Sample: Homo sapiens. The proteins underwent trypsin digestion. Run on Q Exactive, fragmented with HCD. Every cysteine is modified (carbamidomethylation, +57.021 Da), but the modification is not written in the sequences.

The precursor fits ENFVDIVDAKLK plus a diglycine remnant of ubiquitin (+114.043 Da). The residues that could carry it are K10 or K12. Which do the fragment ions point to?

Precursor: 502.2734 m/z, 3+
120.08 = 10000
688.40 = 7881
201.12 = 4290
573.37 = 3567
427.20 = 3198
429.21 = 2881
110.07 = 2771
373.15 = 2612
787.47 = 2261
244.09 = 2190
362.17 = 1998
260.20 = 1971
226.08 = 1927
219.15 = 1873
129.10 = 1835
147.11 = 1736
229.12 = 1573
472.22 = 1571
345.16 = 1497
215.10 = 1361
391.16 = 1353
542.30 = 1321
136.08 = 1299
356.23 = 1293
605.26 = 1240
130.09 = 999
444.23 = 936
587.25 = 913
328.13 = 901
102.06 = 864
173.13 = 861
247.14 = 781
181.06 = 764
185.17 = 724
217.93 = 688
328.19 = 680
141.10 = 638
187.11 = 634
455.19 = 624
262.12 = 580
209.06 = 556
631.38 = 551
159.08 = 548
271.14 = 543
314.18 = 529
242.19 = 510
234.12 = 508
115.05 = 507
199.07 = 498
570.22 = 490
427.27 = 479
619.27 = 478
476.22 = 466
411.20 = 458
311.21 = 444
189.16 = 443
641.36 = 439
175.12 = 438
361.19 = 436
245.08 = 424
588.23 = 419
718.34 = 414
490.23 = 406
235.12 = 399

Evidence: y(1) at 147.11 and y(2) at 260.20. Fits K10. Does not fit K12. It is on K10, making the peptide ENFVDIVDAK(+114.04)LK.

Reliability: 0.99
What each peak is: 102.06 is a(1), 120.08 is imm. F, 129.10 is y(1)-H2O, 130.09 is y(1)-NH3, 147.11 is y(1), 187.11 is internal-VD-CO, 201.12 is internal-DI-CO, 215.10 is internal-VD, 219.15 is internal-FV-CO, 226.08 is b(2)-H2O, 229.12 is internal-DI, 234.12 is internal-NF-CO, 242.19 is y(2)-H2O, 244.09 is b(2), 247.14 is internal-FV, 260.20 is y(2), 262.12 is internal-NF, 314.18 is internal-AK(+114.04), 328.19 is internal-VDI, 356.23 is internal-K(+114.04)L, 361.19 is internal-NFV, 362.17 is internal-FVD, 373.15 is b(3)-H2O, 391.16 is b(3), 427.27 is internal-AK(+114.04)L, 429.21 is internal-DAK(+114.04), 472.22 is b(4)-H2O, 476.22 is internal-NFVD, 490.23 is b(4), 542.30 is internal-DAK(+114.04)L, 573.37 is y(4), 587.25 is b(5)-H2O, 588.23 is b(5)-NH3, 605.26 is b(5), 688.40 is y(5), 718.34 is b(6), 787.47 is y(6)